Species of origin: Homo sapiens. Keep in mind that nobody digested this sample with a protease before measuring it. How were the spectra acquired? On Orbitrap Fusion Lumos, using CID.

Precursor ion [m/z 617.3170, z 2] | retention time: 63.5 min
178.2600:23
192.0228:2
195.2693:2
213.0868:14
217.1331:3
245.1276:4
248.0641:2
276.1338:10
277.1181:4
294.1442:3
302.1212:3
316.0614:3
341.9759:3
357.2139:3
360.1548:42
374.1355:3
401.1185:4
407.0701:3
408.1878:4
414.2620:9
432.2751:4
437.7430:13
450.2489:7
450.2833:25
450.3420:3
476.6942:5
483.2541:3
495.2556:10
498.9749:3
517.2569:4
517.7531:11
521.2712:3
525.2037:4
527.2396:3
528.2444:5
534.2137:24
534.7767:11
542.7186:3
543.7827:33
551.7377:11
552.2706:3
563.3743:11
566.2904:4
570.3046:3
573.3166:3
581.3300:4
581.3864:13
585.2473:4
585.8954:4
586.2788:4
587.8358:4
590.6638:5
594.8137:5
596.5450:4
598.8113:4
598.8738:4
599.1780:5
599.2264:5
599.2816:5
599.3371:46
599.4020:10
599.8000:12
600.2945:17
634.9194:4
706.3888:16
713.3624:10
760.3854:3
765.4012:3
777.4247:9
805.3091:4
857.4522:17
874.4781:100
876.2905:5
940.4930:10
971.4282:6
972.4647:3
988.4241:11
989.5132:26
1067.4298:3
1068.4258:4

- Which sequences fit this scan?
  1. FPDPAGKLNQF - confident

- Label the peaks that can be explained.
  y8 at 874.48, b3 at 360.15, y10++ at 543.78, y9 at 989.51, y8-NH3 at 857.45, y6 at 706.39, int(PD) at 213.09, y8++ at 437.74, b10++ at 534.78, b7 at 713.36, y2-H2O at 276.13, y9++ at 495.26, b9 at 940.49, y7 at 777.42, b5 at 528.24, y3 at 408.19, y2-NH3 at 277.12, b2 at 245.13, int(PDPAGK) at 566.29, y2 at 294.14, y4 at 521.27, a2 at 217.13

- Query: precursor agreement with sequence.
  The deviation from the calculated m/z of 617.3168 is +0.4 ppm.